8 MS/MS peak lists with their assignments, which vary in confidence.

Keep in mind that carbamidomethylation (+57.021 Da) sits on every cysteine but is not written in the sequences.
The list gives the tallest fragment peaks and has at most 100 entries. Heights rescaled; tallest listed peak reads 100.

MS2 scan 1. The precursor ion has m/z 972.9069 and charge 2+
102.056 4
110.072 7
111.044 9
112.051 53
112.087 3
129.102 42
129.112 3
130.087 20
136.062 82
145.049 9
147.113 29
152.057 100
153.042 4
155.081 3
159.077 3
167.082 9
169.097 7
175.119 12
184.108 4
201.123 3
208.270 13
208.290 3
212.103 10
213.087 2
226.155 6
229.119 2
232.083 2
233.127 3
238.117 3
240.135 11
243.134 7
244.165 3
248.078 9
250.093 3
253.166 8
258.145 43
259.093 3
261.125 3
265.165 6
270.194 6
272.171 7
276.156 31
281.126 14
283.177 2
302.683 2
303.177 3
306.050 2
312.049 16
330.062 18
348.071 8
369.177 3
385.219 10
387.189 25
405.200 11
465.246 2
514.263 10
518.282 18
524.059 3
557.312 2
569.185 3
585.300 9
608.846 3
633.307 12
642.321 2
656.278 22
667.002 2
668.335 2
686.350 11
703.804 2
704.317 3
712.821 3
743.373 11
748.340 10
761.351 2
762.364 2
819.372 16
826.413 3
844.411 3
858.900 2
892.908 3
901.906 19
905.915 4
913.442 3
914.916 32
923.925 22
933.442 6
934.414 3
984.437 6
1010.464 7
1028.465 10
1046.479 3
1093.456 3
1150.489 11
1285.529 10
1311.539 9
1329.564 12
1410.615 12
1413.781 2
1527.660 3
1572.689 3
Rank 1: IRDEATGTS(+79.97)DGEDLEEK
How sure: very likely
Could also be: IRDEATGT(+79.97)SDGEDLEEK (long shot)
What each peak is, taking the likeliest candidate: 147.113 (y1 +K) | 276.156 (y2 +E) | 405.200 (y3 +E) | 518.282 (y4 +L) | 633.307 (y5 +D) | 762.364 (y6 +E) | 819.372 (y7 +G) | 934.414 (y8 +D) | 270.194 (b2 +IR) | 385.219 (b3 +D) | 514.263 (b4 +E) | 585.300 (b5 +A) | 686.350 (b6 +T) | 743.373 (b7 +G) | 844.411 (b8 +T) | 129.102 (y1-18) | 130.087 (y1-17) | 258.145 (y2-18) | 387.189 (y3-18) | 253.166 (b2-17) | 668.335 (b6-18) | 826.413 (b8-18) | 913.442 (b9-98) | 1028.465 (b10-98) | 1329.564 (b13-98) | 923.925 (precursor-98^2) | 102.056 (imm. E) | 112.087 (imm. R-17) | 129.112 (imm. R)

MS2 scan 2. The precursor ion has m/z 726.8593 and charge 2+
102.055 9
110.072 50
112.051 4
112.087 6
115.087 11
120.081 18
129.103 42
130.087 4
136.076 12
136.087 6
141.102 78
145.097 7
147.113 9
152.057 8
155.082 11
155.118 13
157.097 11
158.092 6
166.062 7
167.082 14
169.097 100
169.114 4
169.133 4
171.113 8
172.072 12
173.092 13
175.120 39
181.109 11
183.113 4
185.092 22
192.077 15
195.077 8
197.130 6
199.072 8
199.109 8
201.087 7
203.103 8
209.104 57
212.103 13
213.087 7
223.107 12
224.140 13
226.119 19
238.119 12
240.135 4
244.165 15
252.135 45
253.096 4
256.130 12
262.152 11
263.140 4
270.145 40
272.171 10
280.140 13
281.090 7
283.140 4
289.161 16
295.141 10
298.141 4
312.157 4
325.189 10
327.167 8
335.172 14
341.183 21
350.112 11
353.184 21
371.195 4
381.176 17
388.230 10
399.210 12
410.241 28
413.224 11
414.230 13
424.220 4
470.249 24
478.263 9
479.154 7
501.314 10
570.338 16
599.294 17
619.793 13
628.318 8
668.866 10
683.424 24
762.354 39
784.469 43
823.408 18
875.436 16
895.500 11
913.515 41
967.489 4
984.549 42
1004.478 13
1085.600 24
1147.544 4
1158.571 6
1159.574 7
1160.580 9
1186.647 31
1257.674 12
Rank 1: PATTAETLS(+79.97)LVNR
How sure: very likely
What each peak is: 175.120 (y1 +R) | 289.161 (y2 +N) | 388.230 (y3 +V) | 501.314 (y4 +L) | 169.097 (b2 +PA) | 270.145 (b3 +T) | 371.195 (b4 +T) | 158.092 (y1-17) | 570.338 (y5-98) | 683.424 (y6-98) | 784.469 (y7-98) | 913.515 (y8-98) | 984.549 (y9-98) | 1085.600 (y10-98) | 1186.647 (y11-98) | 1257.674 (y12-98) | 252.135 (b3-18) | 353.184 (b4-18) | 424.220 (b5-18) | 141.102 (a2) | 102.055 (imm. E) | 112.087 (imm. R-17)

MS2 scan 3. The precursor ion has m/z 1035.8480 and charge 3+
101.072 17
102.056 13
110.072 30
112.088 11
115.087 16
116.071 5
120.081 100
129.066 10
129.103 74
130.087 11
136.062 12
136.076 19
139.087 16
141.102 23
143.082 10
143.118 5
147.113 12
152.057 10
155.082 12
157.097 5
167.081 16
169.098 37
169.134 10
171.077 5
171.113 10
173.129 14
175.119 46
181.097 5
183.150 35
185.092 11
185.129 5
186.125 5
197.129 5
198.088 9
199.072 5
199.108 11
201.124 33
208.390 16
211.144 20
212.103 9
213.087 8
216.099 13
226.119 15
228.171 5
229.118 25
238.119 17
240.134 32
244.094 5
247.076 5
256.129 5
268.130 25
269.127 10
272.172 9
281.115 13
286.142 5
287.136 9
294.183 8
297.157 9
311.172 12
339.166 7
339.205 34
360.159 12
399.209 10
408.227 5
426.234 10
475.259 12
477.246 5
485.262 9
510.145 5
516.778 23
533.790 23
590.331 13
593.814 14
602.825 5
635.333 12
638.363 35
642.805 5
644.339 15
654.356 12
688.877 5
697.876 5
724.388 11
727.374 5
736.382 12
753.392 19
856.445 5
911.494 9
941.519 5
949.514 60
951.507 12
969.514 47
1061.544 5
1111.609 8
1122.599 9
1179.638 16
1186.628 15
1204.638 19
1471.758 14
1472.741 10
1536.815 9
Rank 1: KLGHSEFGLPIQSAAPSTPGT(+79.97)PVDSTFKR
How sure: very likely
What each peak is: 175.119 (y1 +R) | 638.363 (y5) | 753.392 (y6 +D) | 949.514 (y8 +PV) | 475.259 (y8^2) | 642.805 (y11^2 +PGT(+79.97)) | 856.445 (b8) | 969.514 (b9 +L) | 485.262 (b9^2) | 533.790 (b10^2 +P) | 1179.638 (b11 +I) | 590.331 (b11^2) | 654.356 (b12^2 +Q) | 697.876 (b13^2 +S) | 1536.815 (b15 +AA) | 911.494 (b18^2 +PST) | 311.172 (y5-17^2) | 516.778 (y9-98^2) | 1186.628 (y11-98) | 593.814 (y11-98^2) | 644.339 (y12-98^2) | 1471.758 (y14-98) | 736.382 (y14-98^2) | 141.102 (b3-18^2) | 951.507 (b9-18) | 688.877 (b13-18^2) | 724.388 (b14-18^2) | 941.519 (a9) | 115.087 (int(AA-28)) | 143.082 (int(AA)) | 143.118 (int(LG-28)) | 155.082 (int(PG)) | 157.097 (int(PS-28)) | 167.081 (int(PS-18)) | 169.098 (int(AP)) | 169.134 (int(PV-28)) | 171.113 (int(LG)) | 181.097 (int(TP-18)) | 183.150 (int(LP-28)) | 185.092 (int(PS)) | 197.129 (int(PV)) | 198.088 (int(QS-18)) | 199.108 (int(TP)) | 211.144 (int(LP)) | 216.099 (int(QS)) | 238.119 (int(APS-18)) | 240.134 (int(AAP)) | 256.129 (int(APS)) | 268.130 (int(PST-18)) | 269.127 (int(QSA-18)) | 286.142 (int(PST)) | 287.136 (int(QSA)) | 339.205 (int(PIQ)) | 426.234 (int(PIQS)) | 101.072 (imm. Q) | 102.056 (imm. E) | 110.072 (imm. H) | 112.088 (imm. R-17) | 120.081 (imm. F)

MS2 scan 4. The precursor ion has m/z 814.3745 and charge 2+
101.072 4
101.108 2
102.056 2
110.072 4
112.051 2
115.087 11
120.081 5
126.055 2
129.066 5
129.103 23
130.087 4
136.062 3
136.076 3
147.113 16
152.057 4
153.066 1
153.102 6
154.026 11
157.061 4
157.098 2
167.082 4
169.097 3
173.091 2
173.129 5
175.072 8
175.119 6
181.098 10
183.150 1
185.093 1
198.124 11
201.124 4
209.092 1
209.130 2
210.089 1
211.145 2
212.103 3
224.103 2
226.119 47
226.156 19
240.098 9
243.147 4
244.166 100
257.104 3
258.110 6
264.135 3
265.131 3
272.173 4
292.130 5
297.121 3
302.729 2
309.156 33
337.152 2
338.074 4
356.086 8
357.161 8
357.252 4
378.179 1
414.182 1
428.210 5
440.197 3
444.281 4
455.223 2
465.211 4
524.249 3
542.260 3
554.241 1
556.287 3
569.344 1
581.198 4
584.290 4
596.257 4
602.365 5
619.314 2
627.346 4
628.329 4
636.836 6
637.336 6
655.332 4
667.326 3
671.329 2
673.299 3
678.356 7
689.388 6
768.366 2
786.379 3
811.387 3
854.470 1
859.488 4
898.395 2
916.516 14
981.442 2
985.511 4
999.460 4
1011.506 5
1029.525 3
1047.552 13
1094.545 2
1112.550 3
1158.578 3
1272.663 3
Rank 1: SST(+79.97)PQMGGISGTSIPK
How sure: near certain
What each peak is: 147.113 (y1 +K) | 244.166 (y2 +P) | 357.252 (y3 +I) | 444.281 (y4 +S) | 689.388 (y7 +SGT) | 859.488 (y9 +GI) | 916.516 (y10 +G) | 1047.552 (y11 +M) | 1272.663 (y13 +PQ) | 636.836 (y13^2) | 175.072 (b2 +SS) | 356.086 (b3 +T(+79.97)) | 581.198 (b5 +PQ) | 129.103 (y1-18) | 130.087 (y1-17) | 226.156 (y2-18) | 1158.578 (y12-17) | 678.356 (y14-98^2) | 157.061 (b2-18) | 258.110 (b3-98) | 338.074 (b3-18) | 357.161 (int(PQM)) | 414.182 (int(PQMG)) | 584.290 (int(PQMGGI)) | 101.072 (imm. Q) | 101.108 (imm. K) | 637.336 (y13^2 iso1)

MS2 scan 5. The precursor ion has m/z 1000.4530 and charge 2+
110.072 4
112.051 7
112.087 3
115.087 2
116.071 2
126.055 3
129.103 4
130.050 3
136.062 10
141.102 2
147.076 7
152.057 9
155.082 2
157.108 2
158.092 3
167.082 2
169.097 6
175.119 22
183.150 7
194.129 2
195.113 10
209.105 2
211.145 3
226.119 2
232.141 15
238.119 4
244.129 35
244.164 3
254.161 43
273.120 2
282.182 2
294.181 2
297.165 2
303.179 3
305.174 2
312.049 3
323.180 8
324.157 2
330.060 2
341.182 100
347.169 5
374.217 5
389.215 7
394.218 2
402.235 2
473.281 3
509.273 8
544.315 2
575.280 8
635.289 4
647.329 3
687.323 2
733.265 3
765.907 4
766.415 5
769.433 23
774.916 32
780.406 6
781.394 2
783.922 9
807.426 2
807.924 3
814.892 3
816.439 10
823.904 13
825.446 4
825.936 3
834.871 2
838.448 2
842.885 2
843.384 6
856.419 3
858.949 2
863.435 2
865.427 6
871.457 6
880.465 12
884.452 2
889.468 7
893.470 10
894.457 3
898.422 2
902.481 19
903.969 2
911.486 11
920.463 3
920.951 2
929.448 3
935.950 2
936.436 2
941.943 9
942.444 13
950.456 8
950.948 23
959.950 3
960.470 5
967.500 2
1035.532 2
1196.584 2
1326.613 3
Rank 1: ATT(+79.97)PGLTGRES(+79.97)PQAVAGAR
How sure: very likely
Could also be: AT(+79.97)TPGLTGRES(+79.97)PQAVAGAR (long shot)
What each peak is, taking the likeliest candidate: 175.119 (y1 +R) | 303.179 (y3 +GA) | 374.217 (y4 +A) | 473.281 (y5 +V) | 544.315 (y6 +A) | 769.433 (y8 +PQ) | 936.436 (y9 +S(+79.97)) | 823.904 (y16^2) | 157.108 (y1-18) | 158.092 (y1-17) | 838.448 (y9-98) | 967.500 (y10-98) | 774.916 (y16-98^2) | 814.892 (y16-18^2) | 865.427 (y17-98^2) | 155.082 (b2-18) | 112.087 (imm. R-17)

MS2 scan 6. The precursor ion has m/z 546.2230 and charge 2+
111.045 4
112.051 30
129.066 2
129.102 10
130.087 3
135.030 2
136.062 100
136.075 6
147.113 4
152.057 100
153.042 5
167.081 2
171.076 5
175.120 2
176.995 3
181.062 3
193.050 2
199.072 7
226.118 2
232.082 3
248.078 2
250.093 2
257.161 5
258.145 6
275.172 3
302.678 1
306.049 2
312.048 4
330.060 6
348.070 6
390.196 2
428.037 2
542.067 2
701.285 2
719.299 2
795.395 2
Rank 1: (+42.01)-S(+79.97)SYNKDQK
How sure: toss-up
Could also be: (+42.01)-SS(+79.97)YNKDQK (toss-up)
What each peak is, taking the likeliest candidate: 147.113 (y1 +K) | 275.172 (y2 +Q) | 390.196 (y3 +D) | 795.395 (y6 +YNK) | 129.102 (y1-18) | 130.087 (y1-17) | 257.161 (y2-18) | 258.145 (y2-17) | 199.072 (b2-98) | 719.299 (b6-98) | 136.075 (imm. Y)

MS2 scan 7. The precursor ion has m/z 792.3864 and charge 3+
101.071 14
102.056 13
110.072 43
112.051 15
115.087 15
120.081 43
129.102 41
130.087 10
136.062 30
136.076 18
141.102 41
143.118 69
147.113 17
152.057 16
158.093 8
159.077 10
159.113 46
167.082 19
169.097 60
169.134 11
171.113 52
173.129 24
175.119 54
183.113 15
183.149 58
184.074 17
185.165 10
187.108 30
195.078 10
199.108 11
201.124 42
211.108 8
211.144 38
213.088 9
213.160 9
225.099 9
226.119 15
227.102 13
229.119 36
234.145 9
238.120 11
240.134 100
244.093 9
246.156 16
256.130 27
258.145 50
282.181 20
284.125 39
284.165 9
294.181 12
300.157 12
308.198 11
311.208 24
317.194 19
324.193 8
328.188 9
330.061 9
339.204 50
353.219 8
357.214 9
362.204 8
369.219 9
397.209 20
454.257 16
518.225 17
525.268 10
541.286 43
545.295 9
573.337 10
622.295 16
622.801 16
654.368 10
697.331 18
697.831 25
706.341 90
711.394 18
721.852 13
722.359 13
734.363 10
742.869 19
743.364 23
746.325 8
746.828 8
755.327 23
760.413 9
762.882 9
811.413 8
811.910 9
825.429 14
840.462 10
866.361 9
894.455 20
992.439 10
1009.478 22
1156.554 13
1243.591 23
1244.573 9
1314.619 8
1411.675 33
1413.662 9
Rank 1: GLSVLDAPLPASFDS(+79.97)NGISHAAR
How sure: near certain
What each peak is: 175.119 (y1 +R) | 246.156 (y2 +A) | 317.194 (y3 +A) | 454.257 (y4 +H) | 541.286 (y5 +S) | 654.368 (y6 +I) | 711.394 (y7 +G) | 825.429 (y8 +N) | 992.439 (y9 +S(+79.97)) | 755.327 (y14^2) | 171.113 (b2 +GL) | 258.145 (b3 +S) | 357.214 (b4 +V) | 158.093 (y1-17) | 894.455 (y9-98) | 1009.478 (y10-98) | 1156.554 (y11-98) | 1243.591 (y12-98) | 622.295 (y12-98^2) | 1314.619 (y13-98) | 1411.675 (y14-98) | 706.341 (y14-98^2) | 746.325 (y14-18^2) | 762.882 (y15-98^2) | 811.413 (y16-98^2) | 240.134 (b3-18) | 339.204 (b4-18) | 143.118 (a2) | 141.102 (int(AP-28)) | 159.077 (int(AS)) | 159.113 (int(SV-28)) | 169.097 (int(AP)) | 173.129 (int(LS-28)) | 183.113 (int(LS-18)) | 183.149 (int(PL-28)) | 185.165 (int(VL-28)) | 187.108 (int(SV)) | 201.124 (int(LS)) | 211.144 (int(PL)) | 213.160 (int(VL)) | 225.099 (int(SH)) | 229.119 (int(LD)) | 238.120 (int(PAS-18)) | 256.130 (int(PAS)) | 282.181 (int(APL)) | 284.125 (int(DAP)) | 300.157 (int(LDA)) | 308.198 (int(PLP)) | 328.188 (int(VLD)) | 397.209 (int(LDAP)) | 518.225 (int(PASFD)) | 110.072 (imm. H) | 120.081 (imm. F) | 622.801 (y12-98^2 iso1) | 746.828 (y14-18^2 iso1) | 811.910 (y16-98^2 iso1)

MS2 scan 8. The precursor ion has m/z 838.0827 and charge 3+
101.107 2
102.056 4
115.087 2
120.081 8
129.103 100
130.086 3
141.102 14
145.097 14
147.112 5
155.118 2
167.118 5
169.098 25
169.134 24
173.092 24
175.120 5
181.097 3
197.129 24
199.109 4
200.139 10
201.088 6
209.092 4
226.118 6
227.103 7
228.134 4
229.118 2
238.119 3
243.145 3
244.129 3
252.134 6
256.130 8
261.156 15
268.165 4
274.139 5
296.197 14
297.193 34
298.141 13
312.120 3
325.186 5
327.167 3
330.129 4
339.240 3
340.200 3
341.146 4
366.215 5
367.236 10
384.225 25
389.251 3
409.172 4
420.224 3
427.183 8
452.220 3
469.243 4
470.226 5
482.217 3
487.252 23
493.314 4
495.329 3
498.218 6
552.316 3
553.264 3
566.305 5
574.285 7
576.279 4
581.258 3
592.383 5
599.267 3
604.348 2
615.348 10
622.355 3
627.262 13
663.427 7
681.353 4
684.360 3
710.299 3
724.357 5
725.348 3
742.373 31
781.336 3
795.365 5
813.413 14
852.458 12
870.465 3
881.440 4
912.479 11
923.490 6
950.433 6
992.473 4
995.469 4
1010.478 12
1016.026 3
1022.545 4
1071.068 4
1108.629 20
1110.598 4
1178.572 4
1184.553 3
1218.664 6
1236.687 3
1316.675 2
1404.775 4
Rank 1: KTAT(+79.97)PAEEAEPAKPVVAPASPENK
How sure: very likely
Could also be: KT(+79.97)ATPAEEAEPAKPVVAPASPENK (long shot)
What each peak is, taking the likeliest candidate: 147.112 (y1 +K) | 261.156 (y2 +N) | 487.252 (y4 +PE) | 244.129 (y4^2) | 574.285 (y5 +S) | 742.373 (y7 +PA) | 813.413 (y8 +A) | 912.479 (y9 +V) | 1236.687 (y12 +KPV) | 1404.775 (y14 +PA) | 1016.026 (y20^2) | 129.103 (y1-18) | 130.086 (y1-17) | 243.145 (y2-18) | 469.243 (y4-18) | 470.226 (y4-17) | 724.357 (y7-18) | 725.348 (y7-17) | 384.225 (b4-98) | 552.316 (b6-98) | 681.353 (b7-98) | 881.440 (b9-98) | 1010.478 (b10-98) | 1178.572 (b12-98) | 101.107 (a1) | 238.119 (int(PAS-18)) | 256.130 (int(PAS)) | 268.165 (int(VAP)) | 296.197 (int(PVV)) | 297.193 (int(PAK)) | 298.141 (int(PAE)) | 312.120 (int(AEE-18)) | 327.167 (int(APAS)) | 330.129 (int(AEE)) | 341.146 (int(PEN)) | 367.236 (int(PVVA)) | 427.183 (int(PAEE)) | 493.314 (int(PAKPV)) | 498.218 (int(PAEEA)) | 592.383 (int(PAKPVV)) | 627.262 (int(PAEEAE)) | 102.056 (imm. E)

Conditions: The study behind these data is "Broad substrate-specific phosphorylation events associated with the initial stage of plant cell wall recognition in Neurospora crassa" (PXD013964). Source species: Neurospora crassa. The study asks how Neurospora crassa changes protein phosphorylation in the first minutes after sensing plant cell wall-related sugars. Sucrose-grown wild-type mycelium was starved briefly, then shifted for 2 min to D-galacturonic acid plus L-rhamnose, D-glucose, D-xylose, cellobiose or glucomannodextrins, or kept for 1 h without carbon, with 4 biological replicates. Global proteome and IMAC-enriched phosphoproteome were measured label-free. Enzymatic digestion was performed using trypsin. Run on Q Exactive.